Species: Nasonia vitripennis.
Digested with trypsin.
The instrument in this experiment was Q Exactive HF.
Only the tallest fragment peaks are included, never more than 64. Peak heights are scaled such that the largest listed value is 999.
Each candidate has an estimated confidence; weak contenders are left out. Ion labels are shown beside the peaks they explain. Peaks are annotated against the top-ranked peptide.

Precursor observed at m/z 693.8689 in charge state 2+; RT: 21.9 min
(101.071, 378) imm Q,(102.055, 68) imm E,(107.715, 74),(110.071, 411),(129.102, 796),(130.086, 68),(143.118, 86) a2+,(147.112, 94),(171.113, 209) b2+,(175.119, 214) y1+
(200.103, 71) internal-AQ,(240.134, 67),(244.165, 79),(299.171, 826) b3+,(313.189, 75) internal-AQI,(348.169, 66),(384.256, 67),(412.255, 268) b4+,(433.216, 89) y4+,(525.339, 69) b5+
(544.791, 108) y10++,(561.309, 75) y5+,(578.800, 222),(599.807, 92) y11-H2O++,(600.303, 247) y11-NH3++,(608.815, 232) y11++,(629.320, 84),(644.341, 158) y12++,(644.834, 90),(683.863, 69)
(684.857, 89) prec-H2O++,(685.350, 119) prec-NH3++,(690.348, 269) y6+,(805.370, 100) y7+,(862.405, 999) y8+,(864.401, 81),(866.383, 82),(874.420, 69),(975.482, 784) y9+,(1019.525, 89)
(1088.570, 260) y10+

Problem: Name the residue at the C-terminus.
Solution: It is arginine (R).

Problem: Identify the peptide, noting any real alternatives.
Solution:
- VAQILGDEKGSNR	99%

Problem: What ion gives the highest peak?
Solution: That peak, m/z 862.405, is y8+: the last 8 residues (GDEKGSNR), charge 1+.

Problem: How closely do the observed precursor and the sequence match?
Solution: Calculated m/z 693.8704 implies an error of -2.2 ppm.